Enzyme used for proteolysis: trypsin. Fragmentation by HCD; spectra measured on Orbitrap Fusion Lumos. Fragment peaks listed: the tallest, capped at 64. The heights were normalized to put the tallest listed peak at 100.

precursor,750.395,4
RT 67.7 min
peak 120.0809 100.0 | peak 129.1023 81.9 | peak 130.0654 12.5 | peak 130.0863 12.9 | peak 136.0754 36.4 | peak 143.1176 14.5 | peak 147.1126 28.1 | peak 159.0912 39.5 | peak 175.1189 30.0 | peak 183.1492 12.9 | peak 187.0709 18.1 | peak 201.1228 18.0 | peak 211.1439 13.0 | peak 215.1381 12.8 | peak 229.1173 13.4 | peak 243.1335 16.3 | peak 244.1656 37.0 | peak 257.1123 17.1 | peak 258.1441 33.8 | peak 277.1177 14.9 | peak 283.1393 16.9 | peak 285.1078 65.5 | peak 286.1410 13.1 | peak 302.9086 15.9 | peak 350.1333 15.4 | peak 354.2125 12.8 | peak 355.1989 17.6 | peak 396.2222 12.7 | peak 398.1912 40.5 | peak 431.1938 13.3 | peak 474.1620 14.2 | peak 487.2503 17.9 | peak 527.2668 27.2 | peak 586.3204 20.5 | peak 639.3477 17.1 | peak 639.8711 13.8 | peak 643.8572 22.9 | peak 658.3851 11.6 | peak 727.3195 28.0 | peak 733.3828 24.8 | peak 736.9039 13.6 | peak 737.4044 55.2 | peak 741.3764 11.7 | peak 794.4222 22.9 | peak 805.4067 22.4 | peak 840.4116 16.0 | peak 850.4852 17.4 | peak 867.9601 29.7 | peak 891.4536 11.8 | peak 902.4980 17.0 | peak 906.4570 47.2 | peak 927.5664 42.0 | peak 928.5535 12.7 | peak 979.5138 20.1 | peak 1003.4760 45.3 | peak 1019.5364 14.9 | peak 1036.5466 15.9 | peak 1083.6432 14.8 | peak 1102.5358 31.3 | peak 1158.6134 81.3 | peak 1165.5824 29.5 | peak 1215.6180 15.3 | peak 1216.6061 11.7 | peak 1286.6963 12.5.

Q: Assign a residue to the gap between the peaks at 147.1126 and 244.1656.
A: That is a gap of 97.0530, so it matches proline (P) (residue mass 97.0528).

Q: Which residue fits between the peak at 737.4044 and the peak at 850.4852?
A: The gap equals 113.0808 and corresponds to leucine or isoleucine (L/I), which has a residue mass of 113.0841.

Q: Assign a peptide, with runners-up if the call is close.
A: MPGQLPILEGEVFDSVKPGLSAFVDQPK [confident, 99%]

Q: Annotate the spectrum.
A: 120.0809 -> immonium F; 129.1023 -> y1-H2O; 130.0863 -> y1-NH3; 147.1126 -> y1; 244.1656 -> y2; 258.1441 -> GLS internal; 283.1393 -> PGQ internal; 286.1410 -> GEV internal; 350.1333 -> FDS internal; 354.2125 -> y3-H2O; 355.1989 -> y3-NH3; 396.2222 -> PGQL internal; 487.2503 -> y4; 527.2668 -> b5; 586.3204 -> y5; 643.8572 -> y12²⁺; 733.3828 -> y6; 736.9039 -> y14²⁺; 737.4044 -> b7; 794.4222 -> y15²⁺; 850.4852 -> b8; 867.9601 -> y16²⁺; 891.4536 -> y8; 979.5138 -> b9; 1019.5364 -> b10-NH3; 1036.5466 -> b10; 1158.6134 -> y11; 1165.5824 -> b11; 1286.6963 -> y12

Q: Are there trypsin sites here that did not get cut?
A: No.

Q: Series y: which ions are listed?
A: y1, y2, y4, y5, y6, y8, y11, y12, y14, y15 and y16.

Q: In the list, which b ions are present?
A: b5, b7, b8, b9, b10 and b11.

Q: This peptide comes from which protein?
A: Nucleoside diphosphate phosphatase ENTPD5 (ENTPD5, O75356), residues 71 to 98.